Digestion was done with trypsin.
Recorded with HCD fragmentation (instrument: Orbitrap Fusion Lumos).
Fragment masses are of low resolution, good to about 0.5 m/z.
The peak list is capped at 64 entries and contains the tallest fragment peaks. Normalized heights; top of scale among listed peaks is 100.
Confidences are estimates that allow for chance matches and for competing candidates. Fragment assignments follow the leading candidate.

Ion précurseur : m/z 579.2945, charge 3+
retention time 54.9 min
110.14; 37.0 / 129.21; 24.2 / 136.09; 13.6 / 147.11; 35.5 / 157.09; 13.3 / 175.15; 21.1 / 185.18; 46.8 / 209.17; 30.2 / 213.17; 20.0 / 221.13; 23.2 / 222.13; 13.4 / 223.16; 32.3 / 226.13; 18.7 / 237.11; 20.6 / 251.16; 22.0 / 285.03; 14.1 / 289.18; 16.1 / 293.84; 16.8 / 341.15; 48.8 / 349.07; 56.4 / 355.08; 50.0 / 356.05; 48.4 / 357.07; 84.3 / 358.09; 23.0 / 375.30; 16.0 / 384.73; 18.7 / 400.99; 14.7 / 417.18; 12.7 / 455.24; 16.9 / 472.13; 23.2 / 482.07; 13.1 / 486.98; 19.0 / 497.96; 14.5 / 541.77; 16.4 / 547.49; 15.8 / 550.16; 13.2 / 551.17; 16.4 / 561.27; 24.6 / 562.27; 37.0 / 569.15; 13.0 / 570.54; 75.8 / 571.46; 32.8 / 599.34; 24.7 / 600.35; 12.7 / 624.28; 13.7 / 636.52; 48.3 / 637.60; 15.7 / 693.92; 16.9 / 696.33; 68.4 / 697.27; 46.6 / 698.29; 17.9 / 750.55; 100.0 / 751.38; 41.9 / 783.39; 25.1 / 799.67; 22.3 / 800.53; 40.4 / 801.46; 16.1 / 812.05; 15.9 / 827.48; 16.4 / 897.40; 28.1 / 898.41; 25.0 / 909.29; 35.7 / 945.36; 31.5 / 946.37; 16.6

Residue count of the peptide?
Peptide length = 17 residues.

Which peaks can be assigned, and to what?
147.11: y1, 472.13: b4, 551.17: b5-18, 569.15: b5 or b11(2+), 599.34: y6, 600.35: y6 M+1, 696.33: y7, 783.39: y8, 897.40: y9

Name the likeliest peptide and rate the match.
QQNTPQAANSPPNIGAK - 98%